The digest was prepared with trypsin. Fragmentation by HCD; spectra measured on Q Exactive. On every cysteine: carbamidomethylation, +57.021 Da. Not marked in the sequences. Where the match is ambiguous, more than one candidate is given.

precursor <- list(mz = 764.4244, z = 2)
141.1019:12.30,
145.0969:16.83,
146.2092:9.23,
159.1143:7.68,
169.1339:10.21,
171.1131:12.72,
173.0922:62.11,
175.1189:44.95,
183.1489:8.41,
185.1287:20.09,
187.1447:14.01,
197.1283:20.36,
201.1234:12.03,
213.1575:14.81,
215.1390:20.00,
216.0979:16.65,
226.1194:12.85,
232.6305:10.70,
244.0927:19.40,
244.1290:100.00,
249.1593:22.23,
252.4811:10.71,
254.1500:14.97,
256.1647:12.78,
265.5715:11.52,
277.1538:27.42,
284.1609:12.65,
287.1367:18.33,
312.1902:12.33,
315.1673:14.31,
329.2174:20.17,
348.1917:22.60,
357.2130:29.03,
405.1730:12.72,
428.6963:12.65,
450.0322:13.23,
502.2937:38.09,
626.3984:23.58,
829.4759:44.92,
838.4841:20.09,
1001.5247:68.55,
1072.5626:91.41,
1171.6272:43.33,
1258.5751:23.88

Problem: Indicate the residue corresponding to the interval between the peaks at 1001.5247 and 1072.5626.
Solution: The peaks are 71.0379 apart, matching alanine (A) with residue mass 71.0371.

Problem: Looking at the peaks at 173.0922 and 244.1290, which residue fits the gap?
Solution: The gap comes to 71.0368. The residue that fits is alanine (A), residue mass 71.0371.

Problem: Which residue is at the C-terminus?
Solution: R (arginine).

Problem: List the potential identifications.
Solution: TAALVAGDLVDVVER
Confidence: 99%

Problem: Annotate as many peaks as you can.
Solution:
244.13	b(3)
1072.56	y(10)
1001.52	y(9)
173.09	b(2)
175.12	y(1)
829.48	y(7)
1171.63	y(11)
502.29	y(4)
357.21	b(4)
329.22	a(4)
185.13	int(AL)
244.09	int(AGD)
287.14	y(2)-17
145.10	a(2)
213.16	int(LV)
226.12	b(3)-18
256.16	int(AAL)
171.11	int(VA)

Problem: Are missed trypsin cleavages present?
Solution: None present.

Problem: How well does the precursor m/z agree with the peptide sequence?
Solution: Taking 764.4225 as the calculated m/z, the error equals +2.5 ppm.

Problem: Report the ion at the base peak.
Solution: The annotation at m/z 244.1290 is b(3), which stands for the first 3 residues (TAA), charge 1+.

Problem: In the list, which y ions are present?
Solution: y1, y4, y7, y9, y10 and y11.